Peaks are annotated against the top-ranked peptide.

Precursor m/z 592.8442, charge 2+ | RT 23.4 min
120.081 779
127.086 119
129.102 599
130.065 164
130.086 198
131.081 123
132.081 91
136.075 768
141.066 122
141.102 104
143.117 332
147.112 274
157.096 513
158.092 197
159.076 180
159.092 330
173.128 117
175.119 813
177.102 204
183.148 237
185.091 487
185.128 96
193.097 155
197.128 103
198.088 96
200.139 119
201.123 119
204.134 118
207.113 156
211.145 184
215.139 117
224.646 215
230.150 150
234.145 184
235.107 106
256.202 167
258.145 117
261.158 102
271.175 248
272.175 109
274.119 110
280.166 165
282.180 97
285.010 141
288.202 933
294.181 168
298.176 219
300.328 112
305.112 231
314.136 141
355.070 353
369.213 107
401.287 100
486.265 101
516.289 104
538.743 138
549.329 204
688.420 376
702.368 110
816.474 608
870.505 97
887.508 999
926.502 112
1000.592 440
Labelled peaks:
m/z 887.508: y7
m/z 288.202: y2
m/z 175.119: y1
m/z 816.474: y6
m/z 157.096: a2
m/z 185.091: b2
m/z 1000.592: y8
m/z 688.420: y5
m/z 271.175: y2-NH3
m/z 183.148: int. PL-CO
m/z 298.176: b3
m/z 549.329: y9 2+
m/z 158.092: y1-NH3
m/z 211.145: int. PL
m/z 280.166: b3-H2O
m/z 369.213: b4
m/z 401.287: y3
m/z 282.180: int. PLA
m/z 185.128: int. LA
Proposed sequence: SPLAQC[+71.0371]LLIR
Confidence: 0.75
Also possible: none in contention
Measured neutral mass: 1183.674 Da

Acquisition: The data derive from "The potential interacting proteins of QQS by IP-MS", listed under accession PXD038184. The sample derives from Arabidopsis thaliana. Recorded for this sample: material: anthers; time: flower stage 12-15; extract: immunoprecipitate. enzyme=trypsin. MS2 spectra: HCD, acquired on LTQ.